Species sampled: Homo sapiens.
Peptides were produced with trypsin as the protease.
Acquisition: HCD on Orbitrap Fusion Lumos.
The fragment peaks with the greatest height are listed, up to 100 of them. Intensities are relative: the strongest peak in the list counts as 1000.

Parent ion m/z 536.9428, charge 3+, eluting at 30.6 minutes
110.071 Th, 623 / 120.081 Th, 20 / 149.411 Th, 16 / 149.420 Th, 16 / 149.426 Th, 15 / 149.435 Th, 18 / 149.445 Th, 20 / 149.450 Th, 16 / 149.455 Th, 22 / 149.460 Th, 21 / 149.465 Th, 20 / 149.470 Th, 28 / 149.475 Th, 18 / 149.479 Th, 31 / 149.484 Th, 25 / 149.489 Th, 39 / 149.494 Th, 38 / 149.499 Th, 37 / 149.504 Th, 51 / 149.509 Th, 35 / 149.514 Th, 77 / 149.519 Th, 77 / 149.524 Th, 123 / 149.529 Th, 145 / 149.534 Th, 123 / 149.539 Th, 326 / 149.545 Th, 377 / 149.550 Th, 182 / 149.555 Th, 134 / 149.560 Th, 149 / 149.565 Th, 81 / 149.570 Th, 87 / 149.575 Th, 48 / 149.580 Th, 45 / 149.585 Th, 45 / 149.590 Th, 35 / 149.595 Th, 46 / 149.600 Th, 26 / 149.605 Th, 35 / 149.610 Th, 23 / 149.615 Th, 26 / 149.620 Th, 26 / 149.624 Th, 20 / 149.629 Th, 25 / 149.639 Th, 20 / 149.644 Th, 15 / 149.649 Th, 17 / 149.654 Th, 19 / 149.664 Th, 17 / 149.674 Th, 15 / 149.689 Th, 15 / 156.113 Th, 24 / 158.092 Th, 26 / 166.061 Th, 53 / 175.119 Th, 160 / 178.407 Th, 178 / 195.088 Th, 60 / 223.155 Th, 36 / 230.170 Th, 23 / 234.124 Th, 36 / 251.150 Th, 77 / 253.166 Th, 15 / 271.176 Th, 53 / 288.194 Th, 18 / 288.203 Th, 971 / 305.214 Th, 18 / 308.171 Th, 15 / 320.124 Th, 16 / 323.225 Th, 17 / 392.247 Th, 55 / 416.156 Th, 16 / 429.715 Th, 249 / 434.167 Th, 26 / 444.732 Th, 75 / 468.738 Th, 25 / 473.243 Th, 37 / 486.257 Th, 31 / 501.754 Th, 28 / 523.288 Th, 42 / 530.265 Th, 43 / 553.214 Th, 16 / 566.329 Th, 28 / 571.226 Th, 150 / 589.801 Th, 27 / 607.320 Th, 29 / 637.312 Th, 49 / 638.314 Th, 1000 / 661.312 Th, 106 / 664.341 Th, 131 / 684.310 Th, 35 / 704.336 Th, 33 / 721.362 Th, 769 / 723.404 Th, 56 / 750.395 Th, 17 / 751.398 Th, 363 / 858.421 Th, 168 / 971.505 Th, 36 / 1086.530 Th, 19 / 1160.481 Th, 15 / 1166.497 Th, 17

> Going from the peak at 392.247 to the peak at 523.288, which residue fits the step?
The residue mass of methionine (M) is 131.040, which matches the gap of 131.041.

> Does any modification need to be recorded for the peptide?
Yes, it is modified: a TMTpro tag on the N-terminus.

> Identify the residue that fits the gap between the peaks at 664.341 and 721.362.
The two peaks differ by 57.021; this matches glycine (G), residue mass 57.021.

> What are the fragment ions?
* 110.07 = H immonium
* 120.08 = F immonium
* 158.09 = y1-NH3
* 175.12 = y1
* 195.09 = HG internal
* 223.16 = IH-CO internal
* 251.15 = IH internal
* 271.18 = y2-NH3
* 288.20 = y2
* 305.21 = tag ion
* 308.17 = IHG internal
* 320.12 = GFD internal
* 392.25 = b1
* 429.72 = y8++
* 444.73 = b5++
* 473.24 = b6++
* 486.26 = y9++
* 501.75 = b7++
* 523.29 = b2
* 530.27 = b8++
* 607.32 = y5
* 638.31 = b3
* 661.31 = b10++
* 664.34 = y6
* 704.34 = y7-NH3
* 721.36 = y7
* 723.40 = a4
* 751.40 = b4
* 858.42 = y8
* 971.51 = y9
* 1086.53 = y10

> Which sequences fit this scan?
  [TMTpro]-SMDIHGGGFDLR	very high

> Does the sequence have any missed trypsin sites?
Zero.

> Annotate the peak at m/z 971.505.
The peak at m/z 971.505 belongs to y9, i.e. the last 9 residues (IHGGGFDLR), charge 1+.